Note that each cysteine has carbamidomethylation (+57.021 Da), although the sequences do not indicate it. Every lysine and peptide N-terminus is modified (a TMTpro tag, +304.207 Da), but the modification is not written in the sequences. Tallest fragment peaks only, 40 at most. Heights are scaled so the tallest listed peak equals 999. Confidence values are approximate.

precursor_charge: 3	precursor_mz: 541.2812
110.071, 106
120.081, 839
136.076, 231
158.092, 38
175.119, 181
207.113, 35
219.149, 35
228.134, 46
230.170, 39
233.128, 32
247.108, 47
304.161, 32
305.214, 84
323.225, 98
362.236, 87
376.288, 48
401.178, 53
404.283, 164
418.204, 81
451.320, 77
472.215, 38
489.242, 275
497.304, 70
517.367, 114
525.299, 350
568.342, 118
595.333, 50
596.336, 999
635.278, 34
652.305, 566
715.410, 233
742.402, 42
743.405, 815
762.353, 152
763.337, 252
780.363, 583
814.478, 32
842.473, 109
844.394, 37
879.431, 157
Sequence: GYAFVQYANER
Estimated confidence: 99%
Matched intensity: 87%
Bonds covered: 10 of 10
Measured neutral mass: 1620.822 Da
Order not shown by the fragments: none
Fragment annotation: 596.336: b3 | 120.081: immonium F | 743.405: b4 | 780.363: y6 | 652.305: y5 | 525.299: b2 | 489.242: y4 | 763.337: y6-NH3 | 715.410: a4 | 136.076: immonium Y | 175.119: y1 | 879.431: y7 | 762.353: y6-H2O | 568.342: a3 | 842.473: b5 | 362.236: b1 | 305.214: cleaved tag | 418.204: y3 | 497.304: a2 | 401.178: y3-NH3 | 228.134: int. VQ | 472.215: y4-NH3 | 158.092: y1-NH3 | 635.278: y5-NH3 | 304.161: y2 | 814.478: a5

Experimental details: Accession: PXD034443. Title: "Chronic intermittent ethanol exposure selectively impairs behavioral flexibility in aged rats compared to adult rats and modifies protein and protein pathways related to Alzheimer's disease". The sample comes from Rattus norvegicus. Sample details: material: hippocampus; time: aged (70 weeks old at start); tmt mix: ethanol gavage and water gavage rats; fraction: 4. The protein sample was treated with trypsin for digestion. The instrument was Q Exactive HF.